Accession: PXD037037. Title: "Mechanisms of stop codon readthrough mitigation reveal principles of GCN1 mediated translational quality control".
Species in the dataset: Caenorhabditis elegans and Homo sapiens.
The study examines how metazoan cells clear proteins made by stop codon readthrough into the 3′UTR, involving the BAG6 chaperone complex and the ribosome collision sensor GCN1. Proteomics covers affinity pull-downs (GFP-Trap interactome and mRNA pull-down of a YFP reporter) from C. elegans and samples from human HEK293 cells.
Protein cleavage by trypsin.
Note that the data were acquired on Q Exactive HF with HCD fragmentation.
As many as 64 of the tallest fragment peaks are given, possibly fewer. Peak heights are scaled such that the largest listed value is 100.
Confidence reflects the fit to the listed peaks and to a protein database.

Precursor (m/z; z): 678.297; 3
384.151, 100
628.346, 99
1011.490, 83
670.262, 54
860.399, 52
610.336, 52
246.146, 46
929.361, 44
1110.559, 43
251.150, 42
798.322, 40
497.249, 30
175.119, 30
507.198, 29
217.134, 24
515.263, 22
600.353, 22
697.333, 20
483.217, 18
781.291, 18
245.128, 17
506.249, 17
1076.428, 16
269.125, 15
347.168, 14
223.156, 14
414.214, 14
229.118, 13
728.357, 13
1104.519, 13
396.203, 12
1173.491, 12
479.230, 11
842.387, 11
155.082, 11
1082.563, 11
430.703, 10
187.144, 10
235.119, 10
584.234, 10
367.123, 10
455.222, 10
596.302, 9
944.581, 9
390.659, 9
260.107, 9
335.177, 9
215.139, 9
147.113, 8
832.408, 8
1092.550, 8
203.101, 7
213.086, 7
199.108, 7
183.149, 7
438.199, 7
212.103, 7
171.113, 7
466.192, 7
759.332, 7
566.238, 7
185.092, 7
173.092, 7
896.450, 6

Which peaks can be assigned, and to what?
670.26 y5, 860.40 b7, 929.36 y7, 798.32 y6, 175.12 y1, 507.20 y4, 515.26 int HTIY, 697.33 b6, 781.29 y6-NH3, 1076.43 y8, 347.17 y3, 1104.52 b9, 1173.49 y9, 479.23 b8 2+, 842.39 b7-H2O, 430.70 b7 2+, 390.66 y6-H2O 2+, 832.41 a7, 566.24 b5-H2O, 185.09 b2-CH4SO

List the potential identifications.
M(ox)TPHTIYPFMQYC(cam)GDR - almost certain, 99%

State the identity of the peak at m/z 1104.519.
That peak, m/z 1104.519, is b9: the first 9 residues (MTPHTIYPF), charge 1+.

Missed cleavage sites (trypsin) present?
None were missed.